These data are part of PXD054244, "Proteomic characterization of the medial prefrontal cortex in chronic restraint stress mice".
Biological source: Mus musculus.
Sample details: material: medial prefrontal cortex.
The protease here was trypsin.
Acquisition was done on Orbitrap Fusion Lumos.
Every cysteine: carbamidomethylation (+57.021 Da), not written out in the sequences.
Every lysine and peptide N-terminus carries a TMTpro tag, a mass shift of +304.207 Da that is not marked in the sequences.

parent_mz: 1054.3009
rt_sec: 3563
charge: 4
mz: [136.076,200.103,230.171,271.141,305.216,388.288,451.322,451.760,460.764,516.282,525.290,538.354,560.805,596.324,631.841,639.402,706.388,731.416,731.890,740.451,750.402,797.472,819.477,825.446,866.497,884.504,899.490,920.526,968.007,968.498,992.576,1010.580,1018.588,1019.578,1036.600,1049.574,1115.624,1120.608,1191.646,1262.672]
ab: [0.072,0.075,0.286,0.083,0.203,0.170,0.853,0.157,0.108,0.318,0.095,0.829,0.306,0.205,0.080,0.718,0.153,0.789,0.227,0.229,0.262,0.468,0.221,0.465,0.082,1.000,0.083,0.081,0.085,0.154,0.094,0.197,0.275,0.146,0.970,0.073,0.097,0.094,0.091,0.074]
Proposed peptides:
- ALCGLTEAAAQAAYLVGISDPNSQAGHQGLVDPIQFAR (prob. 90%)
Formula: C178[13C]7H294N50[15N]2O58S | Monoisotopic mass: 4213.1551 Da | Mass error: +4.6 ppm | Share of listed intensity explained: 19% | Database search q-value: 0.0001 | Protein: Talin-2 (Tln2, Q71LX4) | Position in protein: 1435-1472 | Protein's organism: Mus musculus | Precursor neutral mass: 4213.174 Da
Fragment annotation:
731.42 → y6
1115.62 → y10
968.01 → y18++
706.39 → b4
819.48 → b5
920.53 → b6
1049.57 → b7
1120.61 → b8
1191.65 → b9
1262.67 → b10
136.08 → immonium Y
305.22 → tag ion